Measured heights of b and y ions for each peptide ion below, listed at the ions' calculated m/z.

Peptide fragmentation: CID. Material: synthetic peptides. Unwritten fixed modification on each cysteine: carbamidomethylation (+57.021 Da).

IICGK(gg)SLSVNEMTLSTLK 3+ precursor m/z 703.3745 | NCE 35
227.18	10	b2
260.20	3	y2
331.71	1	y6 2+
343.69	3	b5 2+
361.24	10	y3
387.21	13	b3
397.23	3	y7 2+
444.23	5	b4
448.28	20	y4
461.75	4	y8 2+
487.26	4	b8 2+
518.77	15	y9 2+
536.79	13	b9 2+
561.36	13	y5
568.30	7	y10 2+
593.82	9	b10 2+
611.82	7	y11 2+
658.34	20	b11 2+
662.41	38	y6
668.36	11	y12 2+
686.37	39	b5
723.86	4	b12 2+
773.40	7	b6
774.38	6	b13 2+
793.45	35	y7
830.92	16	b14 2+
832.95	12	y14 2+
861.46	36	y15 2+
874.44	8	b15 2+
886.48	10	b7
922.49	20	y8
924.96	12	b16 2+
941.47	100	y16 2+
973.51	11	b8
981.51	7	b17 2+
998.02	10	y17 2+
1036.53	29	y9
1072.58	9	b9
1135.60	3	y10
1222.63	7	y11

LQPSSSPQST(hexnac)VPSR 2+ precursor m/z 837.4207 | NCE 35
242.15	2	b2
359.20	12	y3
458.27	3	y4
513.27	2	b5
600.30	3	b6
716.85	100	y12 2+
1315.64	1	b11
1432.69	13	y12

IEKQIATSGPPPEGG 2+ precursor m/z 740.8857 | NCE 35
243.13	1	b2
359.16	6	y4
371.23	4	b3
456.21	17	y5
499.29	18	b4
553.26	59	y6
610.28	58	y7
612.37	70	b5
619.82	12	y13 2+
674.86	22	b13 2+
683.41	88	b6
684.34	31	y14 2+
697.32	70	y8
703.37	5	b14 2+
784.46	50	b7
798.36	100	y9
869.40	88	y10
871.49	38	b8
928.51	28	b9
982.48	15	y11
1025.56	11	b10
1110.54	14	y12
1122.62	6	b11
1238.64	6	y13

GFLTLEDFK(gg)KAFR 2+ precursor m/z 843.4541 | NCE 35
318.18	7	b3
322.19	15	y2
393.22	38	y3
419.23	15	b4
455.77	6	y6 2+
513.28	3	y7 2+
521.32	45	y4
532.31	6	b5
577.80	9	y8 2+
583.30	9	b9 2+
634.34	29	y9 2+
647.35	3	b10 2+
661.36	9	b6
682.86	2	b11 2+
684.87	100	y10 2+
741.41	31	y11 2+
756.40	3	b12 2+
763.46	42	y5
776.38	11	b7
814.94	19	y12 2+
910.53	89	y6
923.45	8	b8
1025.55	73	y7
1154.60	95	y8
1165.59	17	b9
1267.68	37	y9
1293.68	12	b10
1364.72	8	b11
1368.73	24	y10
1481.81	3	y11
1511.79	10	b12

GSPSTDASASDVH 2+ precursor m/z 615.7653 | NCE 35
255.15	3	y2
370.17	3	y3
457.20	4	y4
528.24	4	y5
543.74	100	y11 2+
545.22	5	b6
587.25	2	y12 2+
686.31	6	y7
774.33	2	b9
801.34	4	y8
861.36	2	b10
902.39	1	y9
976.39	1	b11
989.42	3	y10
1075.45	2	b12

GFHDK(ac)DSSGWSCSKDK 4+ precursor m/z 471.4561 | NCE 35
147.11	3	y1
205.10	1	b2
213.10	1	y5 3+
229.10	1	b4 2+
242.11	2	y6 3+
262.14	1	y2
304.14	2	y7 3+
306.13	2	b8 3+
314.15	12	b5 2+
319.15	1	y5 2+
323.15	6	y8 3+
325.14	2	b9 3+
342.16	4	b3
352.16	9	y9 3+
362.67	47	y6 2+
371.66	44	b6 2+
381.17	11	y10 3+
387.16	3	b10 3+
390.23	3	y3
415.18	25	b7 2+
416.18	7	b11 3+
419.51	2	y11 3+
455.71	32	y7 2+
457.18	19	b4
477.27	3	y4
484.22	100	y8 2+
487.20	5	b9 2+
498.53	2	b13 3+
514.56	2	y13 3+
527.73	86	y9 2+
560.24	7	y14 3+
571.25	62	y10 2+
579.57	4	b15 3+
580.24	6	b10 2+
609.27	3	y15 3+
623.76	4	b11 2+
627.29	7	b5
628.76	17	y11 2+
637.30	3	y5
713.82	2	y12 2+
724.33	9	y6
742.32	15	b6
811.34	2	b14 2+
829.35	3	b7

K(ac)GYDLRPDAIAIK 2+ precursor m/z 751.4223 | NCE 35
228.13	4	b2
260.20	11	y2
331.23	12	y3
391.20	13	b3
444.32	4	y4
494.25	2	b8 2+
498.81	16	y9 2+
506.22	50	b4
515.36	48	y5
529.77	28	b9 2+
556.33	3	y10 2+
586.31	36	b10 2+
619.31	3	b5
621.83	100	b11 2+
630.38	2	y6
637.86	9	y11 2+
666.37	9	y12 2+
678.37	9	b12 2+
727.43	18	y7
775.41	22	b6
883.54	6	y8
987.49	82	b8
996.62	87	y9
1058.53	22	b9
1111.65	6	y10
1171.61	46	b10
1242.65	89	b11
1274.71	2	y11
1331.73	1	y12
1355.73	69	b12